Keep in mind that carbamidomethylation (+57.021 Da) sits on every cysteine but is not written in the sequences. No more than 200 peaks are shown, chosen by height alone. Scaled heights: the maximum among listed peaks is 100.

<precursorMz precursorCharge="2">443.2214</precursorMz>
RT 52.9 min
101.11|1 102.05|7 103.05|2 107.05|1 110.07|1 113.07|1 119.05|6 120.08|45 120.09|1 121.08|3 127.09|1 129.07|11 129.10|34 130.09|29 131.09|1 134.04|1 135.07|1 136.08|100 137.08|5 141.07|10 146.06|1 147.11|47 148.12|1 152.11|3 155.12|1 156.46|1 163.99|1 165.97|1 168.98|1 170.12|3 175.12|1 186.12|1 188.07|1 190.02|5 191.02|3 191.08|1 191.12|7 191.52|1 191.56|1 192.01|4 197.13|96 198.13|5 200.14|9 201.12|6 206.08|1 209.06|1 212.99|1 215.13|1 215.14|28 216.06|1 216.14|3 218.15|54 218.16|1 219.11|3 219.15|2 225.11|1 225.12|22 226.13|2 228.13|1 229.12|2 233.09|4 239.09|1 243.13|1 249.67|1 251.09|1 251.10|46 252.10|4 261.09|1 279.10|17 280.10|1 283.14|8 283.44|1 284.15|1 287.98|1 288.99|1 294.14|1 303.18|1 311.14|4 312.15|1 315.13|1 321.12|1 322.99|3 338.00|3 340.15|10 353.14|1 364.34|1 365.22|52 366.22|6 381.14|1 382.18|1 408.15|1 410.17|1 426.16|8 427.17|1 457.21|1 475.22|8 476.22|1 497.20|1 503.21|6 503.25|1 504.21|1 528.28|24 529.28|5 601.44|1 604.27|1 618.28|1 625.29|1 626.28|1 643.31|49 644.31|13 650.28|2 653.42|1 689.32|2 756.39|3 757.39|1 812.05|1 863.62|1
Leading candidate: ELDYFAK - 99%
PTMs: none
Elemental formula: C42H60N8O13
Mass error: +0.3 ppm
Bonds covered: 6 of 6
From protein: Phosphoglycerate kinase (bma-pgk-1, A0A0H5S3P5)
Residues: 191-197
Measured neutral mass: 884.428 Da
Residues whose order the peaks leave open: none
Peak labels: y1 147.11, y2 218.15, y3 365.22, y4 528.28, y5 643.31, y6 756.39, b2 243.13, y1-H2O 129.10, y1-NH3 130.09, y2-H2O 200.14, y2-NH3 201.12, y5-H2O 625.29, y5-NH3 626.28, b2-H2O 225.12, b3-H2O 340.15, b4-H2O 503.21, b5-H2O 650.28, a1 102.05, a2 215.14, int(FA-CO) 191.12, int(FA) 219.11, int(LD) 229.12, int(DY-CO) 251.10, int(DY) 279.10, int(YF-CO) 283.14, int(YF) 311.14, int(YFA) 382.18, int(DYF) 426.16, int(DYFA) 497.20, imm. K 101.11, imm. F 120.08, imm. Y 136.08, imm. F M+1 121.08, y1-NH3 M+1 131.09, imm. Y M+1 137.08, y1 M+1 148.12, a2 M+1 216.14, y2 M+1 219.15, b2-H2O M+1 226.13, int(DY-CO) M+1 252.10, int(DY) M+1 280.10, int(YF-CO) M+1 284.15, y3 M+1 366.22, int(DYF) M+1 427.17, b4-H2O M+1 504.21, y4 M+1 529.28, y5 M+1 644.31, y6 M+1 757.39

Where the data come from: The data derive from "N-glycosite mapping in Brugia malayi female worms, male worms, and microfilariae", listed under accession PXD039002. The analysed material came from Brugia malayi. The sample: material: whole worms; time: adult female; treatment: PNGase F deglycosylation in 18O water; extract: total tryptic peptides (no enrichment). Digested with trypsin. MS2 spectra: HCD, acquired on Q Exactive.